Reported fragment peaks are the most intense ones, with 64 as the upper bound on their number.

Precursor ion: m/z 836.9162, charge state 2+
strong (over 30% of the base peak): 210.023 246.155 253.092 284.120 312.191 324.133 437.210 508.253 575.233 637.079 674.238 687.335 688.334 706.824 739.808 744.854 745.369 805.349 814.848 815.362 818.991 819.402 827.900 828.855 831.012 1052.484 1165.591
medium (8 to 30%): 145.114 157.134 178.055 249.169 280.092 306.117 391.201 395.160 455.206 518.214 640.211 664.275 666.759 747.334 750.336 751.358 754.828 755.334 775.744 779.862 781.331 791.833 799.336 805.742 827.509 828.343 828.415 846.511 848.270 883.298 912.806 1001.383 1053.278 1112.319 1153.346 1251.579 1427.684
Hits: {"AIDHALNLAETYDAR": 0.90}
PTMs: none | Formula: C72H113N21O25 | Calculated mass: 1671.8216 Da | Bond coverage: 6 of 14 | Protein: Universal stress protein (uspA, I3R4U2) | Protein positions: 18-32 | Protein's organism: Haloferax mediterranei | Measured neutral mass: 1671.818 Da
Fragment annotation:
| m/z | ion |
|---|---|
| 157.134 | a2 |
| 246.155 | y2 |
| 437.210 | b4 |
| 508.253 | b5 |
| 687.335 | y12++ |
| 744.854 | y13++ |
| 827.900 | p-H2O++ |
| 828.415 | p-NH3++ |
| 1052.484 | y9 |
| 1165.591 | y10 |
| 1427.684 | b13 |

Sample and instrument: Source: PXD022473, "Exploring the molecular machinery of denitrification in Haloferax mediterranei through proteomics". The biological material was derived from Haloferax mediterranei ATCC 33500. Sample conditions: strain: R-4 (ATCC 33500); material: membrane fraction (detergent micelles); genotype: wild type; treatment: anaerobic with 50 mM nitrate (denitrifying); time: 6 days anaerobic incubation; medium: 20% salt water with 0.5% yeast extract; extract: Triton X-100 solubilised membrane proteins; method: reversed-phase peptide LC, positive ESI QTOF, Auto MS/MS. The proteins had been digested by trypsin. How were the ions fragmented? By CID.